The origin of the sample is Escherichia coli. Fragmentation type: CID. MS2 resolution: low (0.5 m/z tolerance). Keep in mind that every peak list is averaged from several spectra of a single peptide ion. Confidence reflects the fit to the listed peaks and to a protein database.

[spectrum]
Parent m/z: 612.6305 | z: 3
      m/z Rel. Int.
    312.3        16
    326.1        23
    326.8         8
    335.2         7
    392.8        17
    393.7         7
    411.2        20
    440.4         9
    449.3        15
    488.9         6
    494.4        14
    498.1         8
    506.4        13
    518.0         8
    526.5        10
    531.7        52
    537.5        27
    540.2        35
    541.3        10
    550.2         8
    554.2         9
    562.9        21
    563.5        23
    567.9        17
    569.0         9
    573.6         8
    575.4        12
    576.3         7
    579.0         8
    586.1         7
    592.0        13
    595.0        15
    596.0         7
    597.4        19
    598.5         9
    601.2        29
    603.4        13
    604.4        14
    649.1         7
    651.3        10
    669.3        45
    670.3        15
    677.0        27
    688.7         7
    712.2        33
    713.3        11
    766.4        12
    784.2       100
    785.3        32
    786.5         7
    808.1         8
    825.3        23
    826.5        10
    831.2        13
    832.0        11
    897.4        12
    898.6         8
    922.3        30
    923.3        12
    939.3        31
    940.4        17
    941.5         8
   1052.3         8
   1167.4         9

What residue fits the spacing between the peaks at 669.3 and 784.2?
It works out to 114.9, which fits aspartate (D) (residue mass 115.0).

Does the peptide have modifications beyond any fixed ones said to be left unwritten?
Yes - cyclisation to pyroglutamate on Q1.

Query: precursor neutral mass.
The value is 1834.870 Da, the product of (m/z − 1.00728) and 3.

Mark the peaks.
ion	m/z
y5++	335.2
y6++	392.8
y3	411.2
y7++	449.3
y12+++	494.4
y8++	506.4
y13+++	537.5
y4	540.2
y4 M+1	541.3
y9++	562.9
y5	669.3
y5 M+1	670.3
y11++	677.0
b6	712.2
y6	784.2
y6 M+1	785.3
b7	825.3
b14++	831.2
y7	897.4
y7 M+1	898.6
b8	939.3
b8 M+1	940.4
b9	1052.3
b10	1167.4

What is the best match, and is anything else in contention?
1. Q(-17.03)DEKLDINIDEEVHR - 0.99